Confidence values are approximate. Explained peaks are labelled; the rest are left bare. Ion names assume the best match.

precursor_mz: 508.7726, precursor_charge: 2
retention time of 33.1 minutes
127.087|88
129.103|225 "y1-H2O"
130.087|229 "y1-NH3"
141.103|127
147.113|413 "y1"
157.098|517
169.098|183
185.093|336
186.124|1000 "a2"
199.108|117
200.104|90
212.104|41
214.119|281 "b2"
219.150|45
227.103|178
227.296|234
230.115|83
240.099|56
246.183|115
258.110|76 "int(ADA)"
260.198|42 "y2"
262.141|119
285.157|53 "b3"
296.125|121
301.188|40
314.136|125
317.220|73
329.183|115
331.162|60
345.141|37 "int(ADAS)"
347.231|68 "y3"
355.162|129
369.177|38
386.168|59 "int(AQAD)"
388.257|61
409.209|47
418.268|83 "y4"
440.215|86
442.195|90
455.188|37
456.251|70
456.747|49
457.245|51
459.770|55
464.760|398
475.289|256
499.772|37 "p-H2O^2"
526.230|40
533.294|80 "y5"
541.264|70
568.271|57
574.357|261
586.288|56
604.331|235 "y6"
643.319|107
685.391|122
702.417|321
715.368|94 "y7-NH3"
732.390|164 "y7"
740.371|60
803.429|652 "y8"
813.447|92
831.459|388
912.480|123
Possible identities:
* NVAQADASIK: confident, 99%
Molecular formula: C42H73N13O16
Matched intensity: 39%
Backbone bonds with an ion: 8 of 9
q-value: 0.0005
Protein match: D-3-phosphoglycerate dehydrogenase 2, chloroplastic (PGDH2, O04130)
Position in protein: 196-205
Taxon: Arabidopsis thaliana
Neutral mass: 1015.531 Da
Order not fixed by the main ion series: N1-V2
Likely co-fragmented peptide: SPEQVSAAVK, 2+, precursor 508.27. Ions: b2 (185.09); y2 (246.18); b3 (314.14); y3 (317.22); y4 (388.26); b4 (442.20); y5 (475.29); b5 (541.26); y6 (574.36); y7 (702.42); y8 (831.46)

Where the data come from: Sampled organism(s): Arabidopsis thaliana. Seedlings in ½ MS or nitrogen-free ½ MS overnight, 50 µM biotin 1 h; streptavidin pull-down, on-bead trypsin digestion; nanoLC C18 120 min gradient, Orbitrap Exploris 480 DDA with FAIMS (CV −45/−60/−75 V). Sample conditions: strain: Col-0; material: seedlings, 7-day-old; extract: streptavidin pull-down of biotinylated proteins, on-bead trypsin digest. The proteins had been digested by trypsin. Tandem mass spectra were obtained on Orbitrap Exploris 480 by means of HCD fragmentation.